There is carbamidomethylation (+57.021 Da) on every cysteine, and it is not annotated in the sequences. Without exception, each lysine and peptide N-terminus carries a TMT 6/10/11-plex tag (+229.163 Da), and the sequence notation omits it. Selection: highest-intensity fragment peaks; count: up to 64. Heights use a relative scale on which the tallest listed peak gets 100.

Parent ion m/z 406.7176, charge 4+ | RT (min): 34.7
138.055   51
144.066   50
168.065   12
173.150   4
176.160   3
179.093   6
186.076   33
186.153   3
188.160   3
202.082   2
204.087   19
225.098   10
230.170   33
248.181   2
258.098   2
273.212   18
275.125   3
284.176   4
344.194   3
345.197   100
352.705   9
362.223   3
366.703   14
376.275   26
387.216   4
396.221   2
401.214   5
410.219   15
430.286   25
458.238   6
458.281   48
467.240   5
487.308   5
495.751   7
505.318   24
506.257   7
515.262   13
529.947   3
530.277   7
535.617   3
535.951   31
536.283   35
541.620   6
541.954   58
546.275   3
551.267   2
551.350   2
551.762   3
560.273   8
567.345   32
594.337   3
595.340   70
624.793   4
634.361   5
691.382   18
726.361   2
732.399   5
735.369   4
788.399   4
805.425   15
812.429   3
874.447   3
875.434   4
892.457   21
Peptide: DLHHSNGEEK - firm, 99%
Modified residues: only the fixed ones
Formula: C63[13C]8H112N18[15N]2O23
Protein match: Polypeptide N-acetylgalactosaminyltransferase 2 (GALNT2, Q10471)
Protein positions: 55-64
Assigned peaks:
- int(SN), 202.082
- int(HS), 225.098
- tag ion, 230.170
- int(HH), 275.125
- b1, 345.197
- b4++, 366.703
- y1, 376.275
- b5-H2O++, 401.214
- b5++, 410.219
- a2, 430.286
- b6-H2O++, 458.238
- b2, 458.281
- b6++, 467.240
- y2-H2O, 487.308
- b7++, 495.751
- y2, 505.318
- y7-H2O++, 506.257
- y7++, 515.262
- precursor+++, 541.954
- b8-H2O++, 551.267
- b8-NH3++, 551.762
- b8++, 560.273
- a3, 567.345
- b3, 595.340
- b9++, 624.793
- y3, 634.361
- y4, 691.382
- b4, 732.399
- y5-NH3, 788.399
- y5, 805.425
- precursor++, 812.429
- y6-H2O, 874.447
- y6-NH3, 875.434
- y6, 892.457

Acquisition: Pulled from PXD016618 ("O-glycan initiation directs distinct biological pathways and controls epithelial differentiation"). Material from Homo sapiens was analysed. Experimental condition: run type: fraction series; strain: HaCaT; material: keratinocyte cell line; extract: Jacalin lectin enriched desialylated O-glycopeptides; method: TMT10plex, Orbitrap Fusion, HCD/ETD; mixed conditions: wild type, GALNT1 knockout, GALNT2 knockout, GALNT3 knockout (three clones each); fraction: high pH fraction 2. Enzyme used for proteolysis: trypsin.